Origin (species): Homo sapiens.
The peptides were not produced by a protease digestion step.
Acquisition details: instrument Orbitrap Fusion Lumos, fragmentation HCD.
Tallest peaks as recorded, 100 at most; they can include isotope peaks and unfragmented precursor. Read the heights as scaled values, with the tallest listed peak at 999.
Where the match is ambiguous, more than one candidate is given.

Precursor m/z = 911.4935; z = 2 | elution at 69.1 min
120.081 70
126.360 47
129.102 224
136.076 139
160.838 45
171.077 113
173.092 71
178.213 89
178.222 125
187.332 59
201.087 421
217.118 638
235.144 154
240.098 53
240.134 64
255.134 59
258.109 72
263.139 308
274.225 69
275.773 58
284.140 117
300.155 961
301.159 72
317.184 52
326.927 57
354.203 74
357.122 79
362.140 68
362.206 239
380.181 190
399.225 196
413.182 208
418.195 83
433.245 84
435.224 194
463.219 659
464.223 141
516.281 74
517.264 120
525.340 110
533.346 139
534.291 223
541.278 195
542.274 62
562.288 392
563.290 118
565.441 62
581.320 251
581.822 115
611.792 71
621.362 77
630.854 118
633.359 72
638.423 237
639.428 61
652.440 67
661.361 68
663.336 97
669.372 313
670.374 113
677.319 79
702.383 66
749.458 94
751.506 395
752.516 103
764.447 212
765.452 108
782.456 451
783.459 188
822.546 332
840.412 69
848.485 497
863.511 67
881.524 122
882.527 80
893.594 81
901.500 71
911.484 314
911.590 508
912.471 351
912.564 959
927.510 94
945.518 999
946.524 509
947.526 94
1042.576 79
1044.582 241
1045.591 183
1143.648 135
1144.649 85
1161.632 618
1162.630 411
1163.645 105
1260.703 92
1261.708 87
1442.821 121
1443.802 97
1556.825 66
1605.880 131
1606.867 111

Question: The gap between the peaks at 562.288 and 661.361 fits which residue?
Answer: Difference 99.073, in line with valine (V) (residue mass 99.068).

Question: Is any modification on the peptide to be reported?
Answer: No, none to report.

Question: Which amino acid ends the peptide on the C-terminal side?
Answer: It is threonine (T).

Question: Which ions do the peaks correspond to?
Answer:
136.076 immonium Y
173.092 a(2)
201.087 b(2)
217.118 y(2)
300.155 b(3)
301.159 b(3) M+1
362.206 internal VYV
380.181 y(3)
413.182 internal PWE
435.224 a(4)
463.219 b(4)
464.223 b(4) M+1
533.346 internal KKIY
534.291 a(5)
541.278 internal PWEK
562.288 b(5)
563.290 b(5) M+1
581.320 y(9)++
581.822 y(9)++ M+1
621.362 y(5)
630.854 y(10)++
633.359 a(6)
661.361 b(6)
669.372 internal PWEKK
670.374 internal PWEKK M+1
749.458 y(6)
782.456 internal PWEKKI
783.459 internal PWEKKI M+1
1161.632 y(9)
1162.630 y(9) M+1
1260.703 y(10)
1261.708 y(10) M+1
1442.821 b(12)
1605.880 b(13)

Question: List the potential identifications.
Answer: AEVYVVPWEKKIYPT (99%)

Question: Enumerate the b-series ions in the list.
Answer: b2, b3, b4, b5, b6, b12 and b13.

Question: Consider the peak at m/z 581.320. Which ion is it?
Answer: m/z 581.320 is y(9)++: the last 9 residues (PWEKKIYPT), charge 2+.